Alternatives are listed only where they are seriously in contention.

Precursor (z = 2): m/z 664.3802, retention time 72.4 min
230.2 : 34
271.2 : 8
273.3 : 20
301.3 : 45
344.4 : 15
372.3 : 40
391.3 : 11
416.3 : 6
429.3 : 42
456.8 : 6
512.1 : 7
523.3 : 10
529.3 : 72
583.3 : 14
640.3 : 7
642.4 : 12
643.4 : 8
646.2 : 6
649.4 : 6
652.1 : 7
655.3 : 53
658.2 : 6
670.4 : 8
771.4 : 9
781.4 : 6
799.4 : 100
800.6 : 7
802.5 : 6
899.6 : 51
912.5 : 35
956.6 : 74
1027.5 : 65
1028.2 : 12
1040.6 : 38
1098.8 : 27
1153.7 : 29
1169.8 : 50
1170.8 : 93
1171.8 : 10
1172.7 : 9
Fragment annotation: 799.4 b7, 956.6 y9, 529.3 y4, 1027.5 y10, 655.3 precursor-H2O++, 899.6 y8, 301.3 b1, 429.3 b3, 372.3 b2, 1040.6 b9, 912.5 b8, 1153.7 b10, 273.3 a1, 344.4 a2, 583.3 b5, 642.4 a6, 771.4 a7, 670.4 b6, 271.2 y2-NH3, 640.3 y5-H2O, 802.5 y7, 658.2 y5, 416.3 y3, 781.4 b7-H2O
Candidates, best first:
1. [+229.1629]-AAGPGSELQLR, probability 0.99
Formula: C54[13C]4H99N16[15N]O18
Theoretical neutral mass: 1326.7459 Da
Error: -0.0 ppm
Explained intensity: 72%
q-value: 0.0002
Order taken from the database: none

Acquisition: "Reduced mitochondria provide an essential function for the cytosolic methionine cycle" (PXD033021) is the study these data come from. This sample is of Paratrimastix pyriformis origin. Enzyme used for proteolysis: trypsin. Recorded with CID fragmentation (instrument: Orbitrap Fusion). Fragment masses are of low resolution, good to about 0.5 m/z.